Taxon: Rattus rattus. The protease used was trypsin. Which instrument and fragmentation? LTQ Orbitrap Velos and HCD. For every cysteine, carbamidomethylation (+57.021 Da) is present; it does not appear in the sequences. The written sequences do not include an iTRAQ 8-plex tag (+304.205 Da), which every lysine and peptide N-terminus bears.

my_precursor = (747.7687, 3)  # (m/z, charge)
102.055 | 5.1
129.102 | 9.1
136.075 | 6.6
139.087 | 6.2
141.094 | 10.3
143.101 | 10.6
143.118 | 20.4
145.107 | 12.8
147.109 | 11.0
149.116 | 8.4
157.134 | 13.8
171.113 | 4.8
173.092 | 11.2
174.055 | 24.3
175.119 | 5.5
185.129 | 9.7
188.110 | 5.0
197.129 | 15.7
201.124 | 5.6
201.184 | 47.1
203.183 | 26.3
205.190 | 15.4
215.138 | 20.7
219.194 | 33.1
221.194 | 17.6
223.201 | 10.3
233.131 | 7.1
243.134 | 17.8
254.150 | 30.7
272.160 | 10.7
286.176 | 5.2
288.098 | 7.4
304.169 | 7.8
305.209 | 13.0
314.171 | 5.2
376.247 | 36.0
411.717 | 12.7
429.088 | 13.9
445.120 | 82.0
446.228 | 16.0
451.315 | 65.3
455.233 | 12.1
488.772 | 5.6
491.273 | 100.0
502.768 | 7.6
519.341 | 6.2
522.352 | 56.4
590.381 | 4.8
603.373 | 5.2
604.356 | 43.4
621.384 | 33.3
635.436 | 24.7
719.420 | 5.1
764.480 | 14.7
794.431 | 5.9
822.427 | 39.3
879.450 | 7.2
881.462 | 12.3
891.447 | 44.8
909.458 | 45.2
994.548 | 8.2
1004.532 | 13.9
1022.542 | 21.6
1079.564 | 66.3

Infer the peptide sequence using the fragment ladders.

The precursor ion (m/z 747.7687, charge 3+) has a neutral mass of 2240.284 Da.

The y series goes from the C-terminus, and its starting value is water plus a proton (19.018):
y1 451.315: +432.297 = K(+304.21)
y2 522.352: +71.037 = A
y3 635.436: +113.084 = L/I
y4 764.480: +129.044 = E
The gap from the last y ion to the whole peptide (MH+) is 1476.81, which corresponds to an unresolved gap

Stepping through the b ions from the N-terminus, beginning from a proton (1.007):
b1 376.247: +375.240 = A with the terminal +304.21
b2 491.273: +115.026 = D
b3 604.356: +113.083 = L/I
b ion 822.427: +218.071 = possibly A + M(+15.99), or M + S
b ion 909.458: +87.031 = S
b ion 1022.542: +113.084 = L/I
b ion 1079.564: +57.022 = G

Across the two ladders, b 1079.564 to the complement of y 764.480: 398.25 = an unresolved gap

Sequence with mass gaps: ADL(218.071 Da)SLG(398.25 Da)ELAK. Read L as L or I.

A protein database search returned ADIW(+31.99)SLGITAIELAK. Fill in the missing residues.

Gap 218.071 -> W(+31.99) (218.069)
Gap 398.25 -> ITAI (398.253)
The peptide's calculated mass is 2240.288 Da.

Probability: 90%
Labelled peaks:
| m/z | ion |
|---|---|
| 102.055 | imm E |
| 143.118 | int(LG-CO) |
| 157.134 | int(AI-CO) |
| 171.113 | int(LG) |
| 173.092 | int(TA) |
| 185.129 | int(AI) |
| 197.129 | int(IT-H2O) |
| 201.124 | int(SL) |
| 215.138 | int(IT) |
| 243.134 | int(IE) |
| 254.150 | int(GIT-H2O) |
| 272.160 | int(GIT) |
| 286.176 | int(ITA) |
| 305.209 | tag ion |
| 314.171 | int(AIE) |
| 376.247 | b(1) |
| 451.315 | y(1) |
| 491.273 | b(2) |
| 522.352 | y(2) |
| 604.356 | b(3) |
| 635.436 | y(3) |
| 764.480 | y(4) |
| 794.431 | a(4) |
| 822.427 | b(4) |
| 881.462 | a(5) |
| 891.447 | b(5)-H2O |
| 909.458 | b(5) |
| 994.548 | a(6) |
| 1004.532 | b(6)-H2O |
| 1022.542 | b(6) |
| 1079.564 | b(7) |